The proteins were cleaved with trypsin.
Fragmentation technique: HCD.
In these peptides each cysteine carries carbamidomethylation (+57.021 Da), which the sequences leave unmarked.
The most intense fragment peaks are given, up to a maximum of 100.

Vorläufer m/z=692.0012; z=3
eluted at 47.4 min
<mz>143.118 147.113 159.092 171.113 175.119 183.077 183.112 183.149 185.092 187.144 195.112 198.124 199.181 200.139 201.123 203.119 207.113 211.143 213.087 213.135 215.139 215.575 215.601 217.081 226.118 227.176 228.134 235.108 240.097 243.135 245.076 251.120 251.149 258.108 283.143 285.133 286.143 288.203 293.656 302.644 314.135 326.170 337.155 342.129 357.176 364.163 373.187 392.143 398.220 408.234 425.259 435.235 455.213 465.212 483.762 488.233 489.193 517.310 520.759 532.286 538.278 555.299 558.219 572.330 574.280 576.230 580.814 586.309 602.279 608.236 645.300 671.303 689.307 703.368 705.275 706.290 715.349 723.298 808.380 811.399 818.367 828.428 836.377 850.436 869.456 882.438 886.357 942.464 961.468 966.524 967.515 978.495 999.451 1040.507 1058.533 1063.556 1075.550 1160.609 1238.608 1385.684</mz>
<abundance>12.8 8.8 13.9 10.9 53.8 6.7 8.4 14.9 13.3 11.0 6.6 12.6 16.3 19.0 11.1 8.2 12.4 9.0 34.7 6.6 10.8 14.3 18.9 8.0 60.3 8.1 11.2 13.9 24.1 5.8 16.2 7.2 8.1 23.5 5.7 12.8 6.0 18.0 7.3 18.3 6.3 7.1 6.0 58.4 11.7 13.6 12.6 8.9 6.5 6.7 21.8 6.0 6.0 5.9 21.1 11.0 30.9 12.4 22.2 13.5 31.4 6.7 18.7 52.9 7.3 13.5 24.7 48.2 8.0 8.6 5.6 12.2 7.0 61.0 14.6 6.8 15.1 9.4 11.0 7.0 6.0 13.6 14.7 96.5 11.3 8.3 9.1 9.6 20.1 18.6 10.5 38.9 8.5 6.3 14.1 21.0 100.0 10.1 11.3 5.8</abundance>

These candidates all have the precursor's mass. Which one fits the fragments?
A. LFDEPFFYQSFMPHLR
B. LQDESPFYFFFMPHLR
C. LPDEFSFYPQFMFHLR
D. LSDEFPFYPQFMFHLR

It is C, LPDEFSFYPQFMFHLR.

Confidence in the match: firm
Peak annotations: y8 = 1075.550 | y6 = 850.436 | y5 = 703.368 | int. PDE = 342.129 | y1 = 175.119 | y4 = 572.330 | y7 = 978.495 | y8²⁺ = 538.278 | y3 = 425.259 | y7-NH3 = 961.468 | y2 = 288.203 | a2 = 183.149 | b7 = 836.377 | y8-NH3 = 1058.533 | int. PDEFS = 576.230 | int. PQF = 373.187 | b6-H2O = 671.303 | y9 = 1238.608 | a7 = 808.380 | int. PDEFSF = 723.298 | b2 = 211.143 | int. DEF = 392.143 | b8 = 999.451 | b5 = 602.279 | b3 = 326.170 | b6 = 689.307 | y4-NH3 = 555.299 | y3-NH3 = 408.234 | y3²⁺ = 213.135 | int. FHL = 398.220 | b4 = 455.213 | b7-H2O = 818.367 | y10 = 1385.684